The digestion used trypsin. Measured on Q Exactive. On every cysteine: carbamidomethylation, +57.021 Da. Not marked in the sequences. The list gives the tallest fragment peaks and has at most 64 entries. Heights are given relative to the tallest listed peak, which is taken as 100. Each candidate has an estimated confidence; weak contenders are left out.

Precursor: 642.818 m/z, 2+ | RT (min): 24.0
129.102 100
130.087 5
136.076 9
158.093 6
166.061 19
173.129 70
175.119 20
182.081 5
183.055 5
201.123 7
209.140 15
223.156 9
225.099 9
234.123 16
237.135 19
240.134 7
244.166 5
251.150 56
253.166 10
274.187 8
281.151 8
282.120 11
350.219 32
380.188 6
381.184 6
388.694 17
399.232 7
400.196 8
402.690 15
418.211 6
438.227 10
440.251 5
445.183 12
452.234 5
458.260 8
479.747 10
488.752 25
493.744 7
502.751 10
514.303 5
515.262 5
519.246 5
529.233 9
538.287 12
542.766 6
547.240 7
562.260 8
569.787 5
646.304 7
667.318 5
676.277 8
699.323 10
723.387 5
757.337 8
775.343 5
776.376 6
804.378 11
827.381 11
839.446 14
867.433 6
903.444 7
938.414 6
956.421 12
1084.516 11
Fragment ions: 136.076 -> immonium Y, 173.129 -> a2, 182.081 -> y1, 201.123 -> b2, 281.151 -> y2, 282.120 -> internal-HGS, 400.196 -> y3-H2O, 418.211 -> y3, 440.251 -> b4-H2O, 458.260 -> b4, 493.744 -> b10-H2O(2+), 502.751 -> b10(2+), 542.766 -> y10(2+), 562.260 -> y5, 699.323 -> y6, 723.387 -> b7, 827.381 -> y8, 867.433 -> b9, 938.414 -> y9-H2O, 956.421 -> y9, 1084.516 -> y10
Putative IDs:
1. SIKEGAHGSHVY (99%)
PTMs: none
Molecular formula: C56H85N17O18
Share of listed intensity explained: 29%
Bonds covered: 8 of 11
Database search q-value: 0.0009
Order not fixed by the main ion series: S1-I2, G5-A6, G8-S9